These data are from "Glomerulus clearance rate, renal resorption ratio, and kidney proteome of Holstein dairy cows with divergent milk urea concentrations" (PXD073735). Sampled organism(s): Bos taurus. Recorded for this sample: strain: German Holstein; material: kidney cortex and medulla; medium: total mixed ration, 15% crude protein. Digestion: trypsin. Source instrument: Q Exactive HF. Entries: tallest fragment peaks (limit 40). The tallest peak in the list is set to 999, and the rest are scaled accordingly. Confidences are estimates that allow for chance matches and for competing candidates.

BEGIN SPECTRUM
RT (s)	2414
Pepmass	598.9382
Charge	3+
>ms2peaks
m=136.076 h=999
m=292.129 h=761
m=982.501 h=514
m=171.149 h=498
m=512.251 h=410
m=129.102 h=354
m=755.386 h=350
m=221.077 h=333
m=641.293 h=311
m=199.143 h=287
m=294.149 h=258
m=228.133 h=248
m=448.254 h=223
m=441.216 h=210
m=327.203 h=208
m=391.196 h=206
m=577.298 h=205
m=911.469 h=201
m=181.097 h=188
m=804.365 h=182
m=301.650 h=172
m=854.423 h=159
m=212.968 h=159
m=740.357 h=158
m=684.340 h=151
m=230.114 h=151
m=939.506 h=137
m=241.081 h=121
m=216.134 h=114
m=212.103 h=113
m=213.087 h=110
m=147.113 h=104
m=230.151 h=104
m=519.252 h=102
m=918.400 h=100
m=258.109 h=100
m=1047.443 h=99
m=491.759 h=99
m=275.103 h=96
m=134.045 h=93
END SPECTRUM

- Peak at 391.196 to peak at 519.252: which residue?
  It works out to 128.056, which fits glutamine (Q) (residue mass 128.059).

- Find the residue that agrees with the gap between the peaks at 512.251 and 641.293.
  With a residue mass of 129.043, glutamate (E) matches the gap of 129.042.

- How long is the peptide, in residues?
  It contains 14 residues.

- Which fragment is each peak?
  129.102 = y1-H2O+, 136.076 = immonium Y, 147.113 = y1+, 212.103 = int(QT-H2O), 228.133 = int(QV), 230.114 = int(QT), 230.151 = y2-CH4SO+, 258.109 = int(QE), 275.103 = b2-NH3+, 292.129 = b2+, 294.149 = y2+, 391.196 = b3+, 441.216 = y3+, 448.254 = y4-CH4SO+, 512.251 = y4+, 519.252 = b4+, 577.298 = y5-CH4SO+, 641.293 = y5+, 740.357 = y6-CH4SO+, 804.365 = y6+, 918.400 = y7+, 1047.443 = y8+

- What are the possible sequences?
  YQVQTQENYEAFM[Oxidation]K
Posterior probability: 99%

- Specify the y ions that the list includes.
  y1, y2, y3, y4, y5, y6, y7 and y8.

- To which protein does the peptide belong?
  Fatty acid-binding protein, liver (FABP1, P80425), residues 7 to 20.

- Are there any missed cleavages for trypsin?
  Missed sites: 0.